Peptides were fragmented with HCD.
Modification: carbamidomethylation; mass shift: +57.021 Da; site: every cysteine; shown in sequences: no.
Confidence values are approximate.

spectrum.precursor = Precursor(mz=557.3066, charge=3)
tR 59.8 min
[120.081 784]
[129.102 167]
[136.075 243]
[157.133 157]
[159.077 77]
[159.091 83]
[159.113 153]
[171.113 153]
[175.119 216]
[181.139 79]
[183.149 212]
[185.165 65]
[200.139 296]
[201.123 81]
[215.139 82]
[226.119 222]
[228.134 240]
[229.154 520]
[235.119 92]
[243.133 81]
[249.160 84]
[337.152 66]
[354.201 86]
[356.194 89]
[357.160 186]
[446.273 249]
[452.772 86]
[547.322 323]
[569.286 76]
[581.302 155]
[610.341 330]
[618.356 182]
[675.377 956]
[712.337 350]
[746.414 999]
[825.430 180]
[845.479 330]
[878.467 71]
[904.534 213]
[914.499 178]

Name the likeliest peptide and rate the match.
NIQPQMLVAGATSIAR (99%)

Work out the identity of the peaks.
171.113,int(VA)
175.119,y1
200.139,a2
201.123,int(SI)
226.119,int(QP)
228.134,b2
356.194,b3
357.160,int(PQM)
446.273,y4
547.322,y5
581.302,b5
618.356,y6
675.377,y7
712.337,b6
746.414,y8
825.430,b7
845.479,y9